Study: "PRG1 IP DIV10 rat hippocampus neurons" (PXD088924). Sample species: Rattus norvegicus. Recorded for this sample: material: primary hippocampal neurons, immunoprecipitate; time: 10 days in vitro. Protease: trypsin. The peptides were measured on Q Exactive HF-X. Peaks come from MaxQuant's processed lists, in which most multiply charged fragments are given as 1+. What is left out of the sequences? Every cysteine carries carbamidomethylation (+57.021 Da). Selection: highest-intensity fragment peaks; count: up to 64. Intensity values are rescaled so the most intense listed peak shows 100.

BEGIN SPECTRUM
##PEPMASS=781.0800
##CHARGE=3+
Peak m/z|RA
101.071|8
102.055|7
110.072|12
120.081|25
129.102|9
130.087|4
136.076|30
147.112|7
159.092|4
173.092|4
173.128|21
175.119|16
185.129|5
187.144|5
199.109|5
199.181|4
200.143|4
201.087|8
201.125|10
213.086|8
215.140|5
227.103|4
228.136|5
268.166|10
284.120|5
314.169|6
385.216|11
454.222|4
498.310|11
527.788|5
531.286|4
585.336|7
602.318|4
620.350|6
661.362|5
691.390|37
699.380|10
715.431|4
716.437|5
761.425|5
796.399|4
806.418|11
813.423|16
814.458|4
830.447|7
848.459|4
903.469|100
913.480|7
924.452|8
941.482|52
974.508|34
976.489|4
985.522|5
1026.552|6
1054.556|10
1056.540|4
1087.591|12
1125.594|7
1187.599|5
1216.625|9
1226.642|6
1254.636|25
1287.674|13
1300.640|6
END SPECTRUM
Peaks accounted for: 903.469 (y8), 941.482 (b8), 691.390 (y6), 974.508 (y9), 120.081 (immonium F), 1254.636 (b11), 173.128 (LS-CO internal), 813.423 (b7), 175.119 (y1), 1287.674 (y12), 1087.591 (y10), 498.310 (b4), 806.418 (y7), 385.216 (b3), 1054.556 (b9), 699.380 (b6), 201.125 (LS internal), 1216.625 (y11), 101.071 (immonium Q), 213.086 (PD internal), 201.087 (AE internal), 924.452 (b8-NH3), 1125.594 (b10), 913.480 (a8), 585.336 (b5), 102.055 (immonium E), 1226.642 (a11), 314.169 (IAE internal), 620.350 (y5), 527.788 (b9++), 185.129 (IA internal), 796.399 (b7-NH3), 173.092 (AE-CO internal)
Putative peptide: RIDLSNNQIAEIAPDAFQGLR (confident)
Mods: none; Formula: C101H165N31O33; Intensity explained: 73%; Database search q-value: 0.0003; Precursor neutral mass: 2340.218 Da; Order not fixed by the main ion series: R1-D3, F17-L20